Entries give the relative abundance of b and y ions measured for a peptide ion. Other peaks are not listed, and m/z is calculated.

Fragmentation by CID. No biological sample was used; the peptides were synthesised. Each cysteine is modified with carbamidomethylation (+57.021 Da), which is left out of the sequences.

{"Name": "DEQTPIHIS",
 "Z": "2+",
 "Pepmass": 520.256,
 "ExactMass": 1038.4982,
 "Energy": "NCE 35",
 "peak_mz": [219.13, 245.08, 283.67, 356.19, 373.14, 398.22, 411.19, 462.74, 467.74, 469.28, 474.18, 566.33, 667.38, 684.32, 795.44, 821.38, 934.46],
 "height": [3, 17, 5, 14, 15, 27, 3, 3, 15, 3, 70, 100, 45, 6, 18, 6, 3],
 "assignment": ["y2", "b2", "y5²⁺", "y3", "b3", "y7²⁺", "b7²⁺", "y8²⁺", "b8²⁺", "y4", "b4", "y5", "y6", "b6", "y7", "b7", "b8"]}

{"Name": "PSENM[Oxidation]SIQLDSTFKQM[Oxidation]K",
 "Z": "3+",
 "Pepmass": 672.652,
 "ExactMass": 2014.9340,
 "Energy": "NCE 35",
 "peak_mz": [314.13, 399.71, 422.21, 428.18, 443.23, 500.74, 550.30, 557.28, 575.21, 621.31, 662.24, 697.37, 721.37, 775.33, 794.89, 797.87, 798.42, 851.91, 861.90, 885.45, 903.39, 916.43, 935.42, 959.95, 1000.48, 1016.47, 1113.56, 1131.50, 1241.62],
 "height": [4, 4, 12, 8, 42, 12, 17, 25, 12, 21, 25, 17, 25, 38, 21, 4, 12, 50, 4, 38, 29, 50, 8, 100, 21, 8, 17, 17, 8],
 "assignment": ["b3", "y6²⁺", "y3", "b4", "y7²⁺", "y8²⁺", "y4", "y9²⁺", "b5", "y10²⁺", "b6", "y5", "y12²⁺", "b7", "y13²⁺", "b14²⁺", "y6", "y14²⁺", "b15²⁺", "y7", "b8", "y15²⁺", "b16²⁺", "y16²⁺", "y8", "b9", "y9", "b10", "y10"]}

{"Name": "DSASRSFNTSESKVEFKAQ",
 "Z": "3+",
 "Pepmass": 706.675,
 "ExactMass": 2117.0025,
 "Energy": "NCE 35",
 "peak_mz": [218.11, 346.21, 361.14, 376.17, 425.25, 468.76, 483.72, 493.28, 517.24, 527.23, 533.28, 576.80, 591.75, 604.27, 622.32, 627.32, 635.27, 684.34, 699.32, 721.39, 748.85, 751.34, 757.88, 801.39, 813.37, 849.48, 865.38, 879.44, 886.91, 922.96, 936.51, 950.96, 958.48, 966.43, 986.47, 1053.46, 1065.56, 1152.59, 1182.50, 1253.64, 1269.53, 1397.63, 1496.70],
 "height": [7, 7, 2, 3, 5, 23, 3, 24, 7, 1, 4, 8, 13, 17, 28, 7, 4, 6, 2, 37, 39, 16, 4, 5, 37, 15, 24, 7, 22, 23, 15, 95, 6, 16, 100, 10, 5, 4, 37, 2, 20, 3, 1],
 "assignment": ["y2", "y3", "b4", "b7²⁺", "y7²⁺", "y8²⁺", "b9²⁺", "y4", "b5", "b10²⁺", "y9²⁺", "y10²⁺", "b11²⁺", "b6", "y5", "y11²⁺", "b12²⁺", "y12²⁺", "b13²⁺", "y6", "b14²⁺", "b7", "y13²⁺", "y14²⁺", "b15²⁺", "y7", "b8", "y15²⁺", "b16²⁺", "y16²⁺", "y8", "b17²⁺", "y17²⁺", "b9", "b18²⁺", "b10", "y9", "y10", "b11", "y11", "b12", "b13", "b14"]}

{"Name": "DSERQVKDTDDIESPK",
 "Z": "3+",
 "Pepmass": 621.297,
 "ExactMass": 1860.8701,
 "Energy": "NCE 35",
 "peak_mz": [203.07, 244.17, 287.17, 331.20, 332.11, 344.68, 358.17, 422.22, 460.24, 479.73, 488.21, 530.26, 573.32, 574.28, 587.77, 616.27, 645.28, 687.84, 688.35, 701.83, 715.34, 766.35, 803.38, 809.86, 830.41, 843.43, 858.39, 904.43, 958.46, 1019.45, 1147.55, 1174.53],
 "height": [2, 29, 3, 32, 10, 5, 5, 20, 10, 73, 12, 20, 63, 42, 73, 5, 49, 24, 54, 5, 100, 22, 32, 32, 8, 19, 8, 46, 5, 59, 5, 2],
 "assignment": ["b2", "y2", "y5²⁺", "y3", "b3", "y6²⁺", "b6²⁺", "b7²⁺", "y4", "b8²⁺", "b4", "b9²⁺", "y5", "y10²⁺", "b10²⁺", "b5", "b11²⁺", "y12²⁺", "y6", "b12²⁺", "b6", "b13²⁺", "y7", "b14²⁺", "y14²⁺", "b7", "b15²⁺", "y8", "b8", "y9", "y10", "b10"]}

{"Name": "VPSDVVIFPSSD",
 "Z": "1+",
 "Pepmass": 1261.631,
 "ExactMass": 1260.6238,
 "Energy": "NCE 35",
 "peak_mz": [399.19, 405.16, 498.26, 552.23, 597.32, 665.31, 710.41, 764.38, 857.48, 863.45, 954.53, 1041.56, 1128.59, 1162.56],
 "height": [5, 3, 14, 17, 13, 3, 42, 4, 100, 2, 3, 3, 10, 3],
 "assignment": ["b4", "y4", "b5", "y5", "b6", "y6", "b7", "y7", "b8", "y8", "b9", "b10", "b11", "y11"]}

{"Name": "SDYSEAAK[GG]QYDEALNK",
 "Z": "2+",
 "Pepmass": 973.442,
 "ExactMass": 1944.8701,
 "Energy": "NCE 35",
 "peak_mz": [366.13, 374.24, 445.28, 453.16, 490.74, 547.74, 574.32, 582.20, 611.81, 647.33, 653.24, 682.84, 689.35, 724.28, 747.37, 751.31, 786.83, 790.88, 843.37, 852.41, 872.41, 900.39, 929.93, 980.47, 1094.47, 1222.61, 1257.54, 1293.64, 1364.68, 1372.57, 1493.72, 1501.61, 1572.64, 1580.76, 1685.73, 1799.77],
 "height": [5, 14, 27, 3, 2, 2, 41, 6, 3, 4, 12, 6, 44, 22, 9, 2, 2, 28, 4, 79, 64, 4, 2, 33, 19, 100, 18, 86, 60, 27, 10, 15, 16, 4, 29, 6],
 "assignment": ["b3", "y3", "y4", "b4", "y8²⁺", "b9²⁺", "y5", "b5", "y9²⁺", "y10²⁺", "b6", "y11²⁺", "y6", "b7", "y12²⁺", "b12²⁺", "b13²⁺", "y13²⁺", "b14²⁺", "y7", "y14²⁺", "b15²⁺", "y15²⁺", "y8", "b9", "y9", "b10", "y10", "y11", "b11", "y12", "b12", "b13", "y13", "b14", "b15"]}

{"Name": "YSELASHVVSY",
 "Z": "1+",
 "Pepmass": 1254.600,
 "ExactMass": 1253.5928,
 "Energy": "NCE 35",
 "peak_mz": [564.27, 604.31, 691.34, 762.38, 788.36, 875.46, 887.43, 986.49, 1004.50, 1073.53, 1091.54],
 "height": [1, 6, 5, 2, 28, 4, 100, 87, 2, 31, 3],
 "assignment": ["b5", "y5", "y6", "y7", "b7", "y8", "b8", "b9", "y9", "b10", "y10"]}

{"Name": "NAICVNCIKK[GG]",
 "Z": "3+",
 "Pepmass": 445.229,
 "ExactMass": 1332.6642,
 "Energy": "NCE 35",
 "peak_mz": [186.09, 251.67, 261.16, 299.17, 331.69, 388.71, 389.25, 459.20, 502.33, 518.26, 537.27, 558.27, 574.80, 610.32, 662.37, 776.41, 832.34],
 "height": [14, 2, 4, 18, 5, 8, 12, 3, 9, 58, 19, 3, 100, 32, 5, 3, 1],
 "assignment": ["b2", "y3²⁺", "y1", "b3", "y4²⁺", "y5²⁺", "y2", "b4", "y3", "y7²⁺", "b9²⁺", "b5", "y8²⁺", "y9²⁺", "y4", "y5", "b7"]}

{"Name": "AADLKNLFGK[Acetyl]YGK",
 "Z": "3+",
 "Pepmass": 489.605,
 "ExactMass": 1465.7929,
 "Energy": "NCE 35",
 "peak_mz": [143.08, 258.11, 297.67, 363.71, 367.20, 371.19, 427.74, 437.25, 465.76, 537.30, 548.81, 550.81, 594.32, 605.35, 613.33, 632.34, 662.87, 698.39, 726.41, 741.39, 873.48],
 "height": [2, 2, 4, 4, 4, 11, 2, 14, 2, 3, 6, 3, 41, 9, 2, 1, 100, 7, 13, 8, 2],
 "assignment": ["b2", "b3", "y5²⁺", "b7²⁺", "y3", "b4", "y7²⁺", "b8²⁺", "b9²⁺", "y4", "y9²⁺", "b10²⁺", "y5", "y10²⁺", "b6", "b11²⁺", "y11²⁺", "y12²⁺", "b7", "y6", "b8"]}

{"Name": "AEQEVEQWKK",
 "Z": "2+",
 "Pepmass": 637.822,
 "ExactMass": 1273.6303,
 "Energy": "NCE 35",
 "peak_mz": [201.09, 275.21, 329.15, 409.23, 458.19, 461.29, 473.75, 537.78, 557.26, 564.77, 589.35, 602.30, 686.30, 718.39, 814.36, 817.46, 946.50, 1000.44, 1074.56, 1128.53],
 "height": [11, 14, 15, 3, 30, 33, 2, 100, 22, 2, 42, 29, 16, 89, 13, 80, 64, 27, 27, 7],
 "assignment": ["b2", "y2", "b3", "y6²⁺", "b4", "y3", "y7²⁺", "y8²⁺", "b5", "b9²⁺", "y4", "y9²⁺", "b6", "y5", "b7", "y6", "y7", "b8", "y8", "b9"]}